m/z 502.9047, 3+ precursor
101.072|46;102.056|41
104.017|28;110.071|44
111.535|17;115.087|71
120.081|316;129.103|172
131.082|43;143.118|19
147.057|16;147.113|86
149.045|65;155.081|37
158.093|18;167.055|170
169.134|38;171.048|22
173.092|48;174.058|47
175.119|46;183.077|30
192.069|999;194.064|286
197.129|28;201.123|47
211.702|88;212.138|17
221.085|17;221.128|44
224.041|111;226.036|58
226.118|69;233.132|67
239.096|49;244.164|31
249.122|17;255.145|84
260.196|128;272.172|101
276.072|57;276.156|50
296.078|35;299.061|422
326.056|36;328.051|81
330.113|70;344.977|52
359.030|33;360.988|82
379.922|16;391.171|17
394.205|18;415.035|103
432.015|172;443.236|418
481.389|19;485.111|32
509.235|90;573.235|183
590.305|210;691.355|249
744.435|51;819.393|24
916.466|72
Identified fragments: 101.072 = Imm-Q, 102.056 = a1, 120.081 = Imm-F, 158.093 = y1-17, 173.092 = a2, 175.119 = y1, 183.077 = b2-18, 255.145 = y2-17, 272.172 = y2, 330.113 = b3-18, 443.236 = y4, 573.235 = b5-18, 590.305 = y5, 691.355 = y6, 916.466 = y8
Likeliest peptide: EAM(ox)KDPQTFGNPR
Assignment confidence: high, 99%
PTMs: oxidation on M3 | Calculated monoisotopic mass: 1505.6933 Da | Precursor mass error: -0.7 ppm | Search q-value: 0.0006 | Observed mass: 1505.692 Da | Order taken from the database: E1-D5, P6-Q7, G10-N11

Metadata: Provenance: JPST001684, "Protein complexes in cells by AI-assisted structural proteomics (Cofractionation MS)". Biological source: Bacillus subtilis subsp. subtilis str. 168. Conditions of this sample: strain: 168. The digesting enzyme was trypsin. Mass spectrometer used: Q Exactive.